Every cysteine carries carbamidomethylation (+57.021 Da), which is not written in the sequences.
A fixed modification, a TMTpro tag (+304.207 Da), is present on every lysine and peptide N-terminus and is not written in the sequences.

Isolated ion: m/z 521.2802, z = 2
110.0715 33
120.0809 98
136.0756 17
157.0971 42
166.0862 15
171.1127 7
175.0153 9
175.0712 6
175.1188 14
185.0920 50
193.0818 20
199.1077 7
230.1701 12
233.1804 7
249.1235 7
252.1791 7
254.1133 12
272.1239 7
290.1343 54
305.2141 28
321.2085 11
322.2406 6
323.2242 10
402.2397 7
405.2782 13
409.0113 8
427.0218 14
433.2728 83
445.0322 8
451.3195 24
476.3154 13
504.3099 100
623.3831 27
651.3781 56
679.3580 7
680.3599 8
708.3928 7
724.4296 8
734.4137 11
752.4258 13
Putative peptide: QAFTPSS, probability 95%
PTMs: only the fixed ones | Elemental formula: C40[13C]7H73N9[15N]2O15 | Precursor error: -0.4 ppm | Share of listed intensity explained: 73% | Cleavages seen: 5 of 6 | From protein: Ubiquitin-associated protein 2-like (UBAP2L, Q14157) | Neutral mass: 1040.546 Da | Cleavage: one end was not made by the enzyme
Fragment matches: y2 (193.0818) | y3 (290.1343) | b1 (433.2728) | b2 (504.3099) | b3 (651.3781) | b4 (752.4258) | y2-H2O (175.0712) | y3-H2O (272.1239) | b4-H2O (734.4137) | a1 (405.2782) | a2 (476.3154) | a3 (623.3831) | a4 (724.4296) | internal PS-CO (157.0971) | internal TP-CO (171.1127) | internal PS (185.0920) | internal TP (199.1077) | internal FT (249.1235) | F immonium (120.0809) | whole tag (305.2141)

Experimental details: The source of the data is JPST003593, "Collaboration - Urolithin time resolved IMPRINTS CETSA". The material is from Homo sapiens. The sample: strain: HEK293; material: cells; fraction: 8. Digestion enzyme: trypsin. Acquisition: HCD on Q Exactive.